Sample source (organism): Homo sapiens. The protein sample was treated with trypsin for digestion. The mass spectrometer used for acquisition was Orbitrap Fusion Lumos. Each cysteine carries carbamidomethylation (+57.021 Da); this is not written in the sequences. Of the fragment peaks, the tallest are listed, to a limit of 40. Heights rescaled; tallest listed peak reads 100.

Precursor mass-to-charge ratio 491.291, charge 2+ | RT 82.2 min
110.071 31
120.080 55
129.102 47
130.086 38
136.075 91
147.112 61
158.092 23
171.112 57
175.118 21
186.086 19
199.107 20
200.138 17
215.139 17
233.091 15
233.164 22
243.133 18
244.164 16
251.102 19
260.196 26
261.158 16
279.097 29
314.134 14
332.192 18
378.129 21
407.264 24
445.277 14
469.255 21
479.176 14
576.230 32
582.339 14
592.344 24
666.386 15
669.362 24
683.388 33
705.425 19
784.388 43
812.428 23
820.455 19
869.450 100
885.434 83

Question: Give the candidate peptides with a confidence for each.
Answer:
1. KALFDFLK - high, 98%

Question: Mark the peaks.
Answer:
147.112	y1 +K
260.196	y2 +L
407.264	y3 +F
669.362	y5 +FD
200.138	b2 +KA
129.102	y1-H2O
130.086	y1-NH3
120.080	immonium F